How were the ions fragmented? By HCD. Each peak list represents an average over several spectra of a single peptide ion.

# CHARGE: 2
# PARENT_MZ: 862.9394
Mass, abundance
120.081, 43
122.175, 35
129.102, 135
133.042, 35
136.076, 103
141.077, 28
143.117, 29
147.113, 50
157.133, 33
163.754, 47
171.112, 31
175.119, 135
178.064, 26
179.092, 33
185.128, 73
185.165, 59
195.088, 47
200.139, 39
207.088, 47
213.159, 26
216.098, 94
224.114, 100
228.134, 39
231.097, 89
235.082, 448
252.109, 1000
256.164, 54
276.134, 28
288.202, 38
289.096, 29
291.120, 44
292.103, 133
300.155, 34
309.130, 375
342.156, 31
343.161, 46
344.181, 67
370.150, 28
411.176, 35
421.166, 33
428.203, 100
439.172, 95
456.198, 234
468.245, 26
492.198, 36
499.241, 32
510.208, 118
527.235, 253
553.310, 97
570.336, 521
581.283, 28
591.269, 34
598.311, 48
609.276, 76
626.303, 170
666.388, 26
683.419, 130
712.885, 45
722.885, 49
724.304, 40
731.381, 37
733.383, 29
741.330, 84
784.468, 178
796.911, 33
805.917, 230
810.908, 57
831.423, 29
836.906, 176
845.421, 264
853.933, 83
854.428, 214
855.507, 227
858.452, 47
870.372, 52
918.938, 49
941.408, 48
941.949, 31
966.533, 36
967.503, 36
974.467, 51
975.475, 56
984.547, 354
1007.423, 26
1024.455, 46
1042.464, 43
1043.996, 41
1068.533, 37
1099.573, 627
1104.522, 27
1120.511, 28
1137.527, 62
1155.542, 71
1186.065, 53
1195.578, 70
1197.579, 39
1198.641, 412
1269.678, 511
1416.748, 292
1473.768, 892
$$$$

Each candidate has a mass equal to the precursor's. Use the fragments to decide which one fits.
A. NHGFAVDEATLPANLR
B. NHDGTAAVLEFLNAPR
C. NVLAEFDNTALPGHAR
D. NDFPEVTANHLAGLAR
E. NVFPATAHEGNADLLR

A, that is, NHGFAVDEATLPANLR.

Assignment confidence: 99%
Peak assignments: 175.119 is y1 | 288.202 is y2 | 570.336 is y5 | 683.419 is y6 | 784.468 is y7 | 855.507 is y8 | 984.547 is y9 | 1099.573 is y10 | 1198.641 is y11 | 1269.678 is y12 | 1416.748 is y13 | 1473.768 is y14 | 805.917 is y15^2 | 252.109 is b2 | 309.130 is b3 | 456.198 is b4 | 527.235 is b5 | 626.303 is b6 | 741.330 is b7 | 870.372 is b8 | 941.408 is b9 | 1042.464 is b10 | 1155.542 is b11 | 553.310 is y5-17 | 666.388 is y6-17 | 966.533 is y9-18 | 796.911 is y15-18^2 | 235.082 is b2-17 | 291.120 is b3-18 | 292.103 is b3-17 | 439.172 is b4-17 | 510.208 is b5-17 | 609.276 is b6-17 | 724.304 is b7-17 | 1024.455 is b10-18 | 1137.527 is b11-18 | 224.114 is a2 | 428.203 is a4 | 499.241 is a5 | 598.311 is a6 | 853.933 is parent-18^2 | 854.428 is parent-17^2 | 143.117 is internal-AV-28 | 171.112 is internal-AV | 195.088 is internal-HG | 200.139 is internal-NL-28 | 228.134 is internal-NL | 276.134 is internal-GFA | 342.156 is internal-HGF | 120.081 is immonium F